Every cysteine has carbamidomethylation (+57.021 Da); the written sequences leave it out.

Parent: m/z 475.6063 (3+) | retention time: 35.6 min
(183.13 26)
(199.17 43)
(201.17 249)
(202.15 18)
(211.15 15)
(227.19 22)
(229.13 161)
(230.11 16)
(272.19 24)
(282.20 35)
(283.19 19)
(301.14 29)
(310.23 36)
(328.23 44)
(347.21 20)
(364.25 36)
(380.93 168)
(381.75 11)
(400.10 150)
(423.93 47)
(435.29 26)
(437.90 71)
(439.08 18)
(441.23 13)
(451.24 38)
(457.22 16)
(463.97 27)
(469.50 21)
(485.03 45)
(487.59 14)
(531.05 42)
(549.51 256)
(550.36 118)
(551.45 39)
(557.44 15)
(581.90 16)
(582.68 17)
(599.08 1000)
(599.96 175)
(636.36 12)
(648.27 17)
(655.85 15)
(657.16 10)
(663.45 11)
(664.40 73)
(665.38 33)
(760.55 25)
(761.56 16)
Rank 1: DLVESAPKPVLEK [99%]
Monoisotopic mass: 1423.7922 Da | Share of listed intensity explained: 54% | Backbone bonds with an ion: 4 of 12 | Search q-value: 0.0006
Annotation: a2 at 201.17, b2 at 229.13, b3-H2O at 310.23, b3 at 328.23, b9^2 at 469.50, y9^2 at 485.03, y10^2 at 549.51, y11^2 at 599.08

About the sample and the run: The biological source of the sample is Cutibacterium granulosum DSM 20700. Enzymatic digestion was performed using trypsin. Instrument used: Orbitrap Fusion Lumos. Fragmentation used: CID. Fragment masses are of low resolution, good to about 0.5 m/z.